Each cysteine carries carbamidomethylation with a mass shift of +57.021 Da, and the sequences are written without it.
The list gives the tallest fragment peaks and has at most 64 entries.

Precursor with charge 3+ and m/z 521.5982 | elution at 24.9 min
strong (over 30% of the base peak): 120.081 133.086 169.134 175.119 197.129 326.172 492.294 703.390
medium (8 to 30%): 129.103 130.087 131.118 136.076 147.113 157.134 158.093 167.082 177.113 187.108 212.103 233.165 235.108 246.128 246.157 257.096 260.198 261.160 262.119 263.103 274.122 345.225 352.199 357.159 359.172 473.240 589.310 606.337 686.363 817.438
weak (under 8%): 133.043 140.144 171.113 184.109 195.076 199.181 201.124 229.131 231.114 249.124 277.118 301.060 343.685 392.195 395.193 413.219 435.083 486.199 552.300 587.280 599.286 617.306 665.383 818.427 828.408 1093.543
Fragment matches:
y1 +R 175.119
y2 +A 246.157
y3 +V 345.225
y4 +F 492.294
y5 +N 606.337
y6 +P 703.390
y6^2+ 352.199
y7 +N 817.438
y9 +EF 1093.543
b2 +IC 274.122
b5 +PVE 599.286
y1-NH3 158.093
y2-NH3 229.131
y5-NH3 589.310
y6-NH3 686.363
y6-NH3^2+ 343.685
a2 246.128
int(PV-CO) 169.134
int(VA) 171.113
int(NP-CO) 184.109
int(PV) 197.129
int(NP) 212.103
int(EF-CO) 249.124
int(FN) 262.119
int(EF) 277.118
int(PVE) 326.172
int(CPV) 357.159
int(FNP) 359.172
int(PVEF) 473.240
int(CPVE) 486.199
int(PVEFN) 587.280
immonium F 120.081
immonium C(cam) 133.043
Peptide: ICPVEFNPNFVAR
Assignment confidence: 99%
Lower-ranked matches: -
Chemical formula: C71H107N19O19S
Calculated mass: 1561.7711 Da
Share of listed intensity explained: 66%
Backbone bonds with an ion: 10 of 12
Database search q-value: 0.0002
Protein: Multifunctional methyltransferase subunit TRM112-like protein (TRMT112, Q9UI30)
Species: Homo sapiens
Observed mass: 1561.773 Da

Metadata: Taxonomy: Homo sapiens. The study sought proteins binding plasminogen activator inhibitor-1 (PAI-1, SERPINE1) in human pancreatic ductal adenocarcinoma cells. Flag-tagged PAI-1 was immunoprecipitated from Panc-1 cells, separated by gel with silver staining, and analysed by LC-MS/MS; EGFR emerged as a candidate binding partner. The sample: strain: Panc-1; material: pancreatic ductal adenocarcinoma cells; treatment: pull-down with bait Flag-PAI-1; extract: anti-Flag immunoprecipitate. Proteins were cut into peptides with trypsin. Acquisition details: instrument Q Exactive Plus, fragmentation HCD.